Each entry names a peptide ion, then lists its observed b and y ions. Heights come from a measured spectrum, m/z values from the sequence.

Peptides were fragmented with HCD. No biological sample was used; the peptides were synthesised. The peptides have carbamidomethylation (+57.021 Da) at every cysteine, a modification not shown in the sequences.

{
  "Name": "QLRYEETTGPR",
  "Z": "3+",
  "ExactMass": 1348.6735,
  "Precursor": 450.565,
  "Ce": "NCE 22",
  "data": [[165.100, 10, "y3²⁺"], [215.624, 170, "y4²⁺"], [242.150, 20, "b2"], [266.148, 130, "y5²⁺"], [272.172, 170, "y2"], [329.193, 789, "y3"], [345.682, 60, "b5²⁺"], [410.203, 210, "b6²⁺"], [430.241, 999, "y4"], [460.727, 110, "b7²⁺"], [531.289, 589, "y5"], [554.773, 280, "y9²⁺"], [611.315, 210, "y10²⁺"], [660.331, 190, "y6"], [690.357, 80, "b5"], [819.400, 170, "b6"], [920.447, 40, "b7"]]
}

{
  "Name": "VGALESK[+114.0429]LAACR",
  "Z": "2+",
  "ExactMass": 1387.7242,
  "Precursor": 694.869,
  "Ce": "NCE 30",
  "data": [[157.097, 140, "b2"], [175.119, 110, "y1"], [228.134, 509, "b3"], [335.150, 160, "y2"], [341.218, 120, "b4"], [406.187, 400, "y3"], [460.243, 90, "y7²⁺"], [470.261, 100, "b5"], [477.224, 509, "y4"], [524.764, 70, "y8²⁺"], [557.293, 20, "b6"], [581.306, 240, "y9²⁺"], [590.308, 519, "y5"], [607.814, 30, "b11²⁺"], [616.824, 120, "y10²⁺"], [645.335, 230, "y11²⁺"], [799.431, 80, "b7"], [832.446, 290, "y6"], [912.515, 90, "b8"], [919.478, 999, "y7"], [983.552, 90, "b9"], [1048.520, 879, "y8"], [1054.589, 30, "b10"], [1161.604, 120, "y9"], [1214.620, 20, "b11"], [1232.642, 30, "y10"], [1289.663, 40, "y11"]]
}

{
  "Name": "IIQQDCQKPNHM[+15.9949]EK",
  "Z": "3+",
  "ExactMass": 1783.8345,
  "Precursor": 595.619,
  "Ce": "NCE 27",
  "data": [[227.175, 230, "b2"], [355.234, 70, "b3"], [386.176, 20, "y6²⁺"], [423.191, 20, "y3"], [450.224, 10, "y7²⁺"], [560.250, 10, "y4"], [594.268, 70, "y9²⁺"], [651.782, 130, "y10²⁺"], [715.811, 310, "y11²⁺"], [771.345, 889, "y6"], [779.840, 999, "y12²⁺"], [819.872, 10, "b13²⁺"], [836.383, 280, "y13²⁺"], [899.440, 10, "y7"]]
}

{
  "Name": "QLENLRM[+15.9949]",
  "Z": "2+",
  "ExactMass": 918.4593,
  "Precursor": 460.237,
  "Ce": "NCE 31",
  "data": [[166.053, 326, "y1"], [242.150, 90, "b2"], [322.154, 651, "y2"], [377.714, 202, "b6²⁺"], [435.238, 438, "y3"], [549.281, 775, "y4"], [678.324, 999, "y5"], [791.408, 112, "y6"]]
}

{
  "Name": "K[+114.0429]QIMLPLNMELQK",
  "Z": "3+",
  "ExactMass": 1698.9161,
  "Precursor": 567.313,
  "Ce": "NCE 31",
  "data": [[147.113, 100, "y1"], [275.171, 90, "y2"], [308.168, 20, "b4²⁺"], [324.673, 10, "y5²⁺"], [364.710, 40, "b5²⁺"], [371.204, 90, "b2"], [381.694, 30, "y6²⁺"], [388.255, 110, "y3"], [413.236, 100, "b6²⁺"], [484.288, 210, "b3"], [486.763, 450, "y8²⁺"], [517.298, 150, "y4"], [543.305, 30, "y9²⁺"], [615.328, 569, "b4"], [648.339, 220, "y5"], [713.383, 20, "b11²⁺"], [728.412, 999, "b5"], [762.381, 719, "y6"], [825.465, 40, "b6"], [875.466, 250, "y7"], [938.549, 60, "b7"], [972.518, 430, "y8"], [1085.602, 20, "y9"]]
}

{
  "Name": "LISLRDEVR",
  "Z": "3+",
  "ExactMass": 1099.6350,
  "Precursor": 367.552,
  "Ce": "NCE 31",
  "data": [[175.119, 170, "y1"], [227.175, 30, "b2"], [274.187, 210, "y2"], [337.683, 10, "y5²⁺"], [394.225, 30, "y6²⁺"], [403.230, 60, "y3"], [437.741, 999, "y7²⁺"], [494.283, 519, "y8²⁺"], [518.257, 50, "y4"]]
}

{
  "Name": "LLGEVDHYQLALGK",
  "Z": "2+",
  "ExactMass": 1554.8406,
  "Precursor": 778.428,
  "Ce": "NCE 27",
  "data": [[147.113, 150, "y1"], [204.134, 599, "y2"], [227.175, 210, "b2"], [284.197, 90, "b3"], [317.218, 350, "y3"], [388.255, 230, "y4"], [413.239, 160, "b4"], [465.264, 30, "y8²⁺"], [501.340, 110, "y5"], [512.308, 50, "b5"], [522.777, 30, "y9²⁺"], [528.261, 70, "b9²⁺"], [572.311, 120, "y10²⁺"], [584.803, 70, "b10²⁺"], [620.322, 90, "b11²⁺"], [627.335, 80, "b6"], [629.398, 90, "y6"], [636.833, 90, "y11²⁺"], [665.344, 999, "y12²⁺"], [676.864, 10, "b12²⁺"], [721.886, 460, "y13²⁺"], [764.394, 130, "b7"], [792.461, 180, "y7"], [927.457, 100, "b8"], [929.520, 200, "y8"], [1044.547, 330, "y9"], [1055.516, 160, "b9"], [1143.616, 180, "y10"], [1168.600, 160, "b10"], [1239.637, 340, "b11"], [1272.658, 20, "y11"], [1329.680, 330, "y12"], [1352.721, 270, "b12"], [1409.742, 90, "b13"]]
}

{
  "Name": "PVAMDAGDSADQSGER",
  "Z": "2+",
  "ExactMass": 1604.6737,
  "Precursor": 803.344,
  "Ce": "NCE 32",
  "data": [[175.119, 160, "y1"], [197.128, 819, "b2"], [268.166, 999, "b3"], [361.183, 50, "y3"], [399.206, 120, "b4"], [448.215, 90, "y4"], [514.233, 240, "b5"], [576.274, 460, "y5"], [585.270, 60, "b6"], [691.301, 140, "y6"], [757.319, 70, "b8"], [762.338, 120, "y7"], [849.370, 599, "y8"], [964.397, 190, "y9"], [1021.418, 669, "y10"], [1092.455, 749, "y11"], [1207.482, 689, "y12"], [1338.523, 460, "y13"], [1409.560, 989, "y14"], [1508.628, 120, "y15"]]
}

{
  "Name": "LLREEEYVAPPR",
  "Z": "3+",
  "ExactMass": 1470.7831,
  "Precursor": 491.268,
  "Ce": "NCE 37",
  "data": [[175.119, 250, "y1"], [185.116, 130, "y3²⁺"], [220.634, 20, "y4²⁺"], [227.175, 20, "b2"], [272.172, 210, "y2"], [369.224, 629, "y3"], [383.277, 50, "b3"], [385.706, 20, "b6²⁺"], [440.262, 999, "y4"], [512.319, 30, "b4"], [539.330, 320, "y5"], [623.315, 30, "y10²⁺"], [641.362, 160, "b5"], [679.857, 30, "y11²⁺"], [702.393, 60, "y6"], [770.404, 619, "b6"], [933.468, 300, "b7"], [1032.536, 30, "b8"]]
}

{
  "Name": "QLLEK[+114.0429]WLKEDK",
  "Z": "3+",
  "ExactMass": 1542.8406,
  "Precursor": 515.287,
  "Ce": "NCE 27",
  "data": [[147.113, 140, "y1"], [242.150, 90, "b2"], [260.142, 20, "y4²⁺"], [262.140, 270, "y2"], [316.684, 30, "y5²⁺"], [355.234, 20, "b3"], [391.182, 80, "y3"], [409.724, 90, "y6²⁺"], [484.277, 30, "b4"], [519.277, 190, "y4"], [530.793, 440, "y7²⁺"], [595.314, 549, "y8²⁺"], [632.361, 130, "y5"], [651.856, 999, "y9²⁺"], [699.375, 70, "b10²⁺"], [708.398, 200, "y10²⁺"], [818.441, 120, "y6"]]
}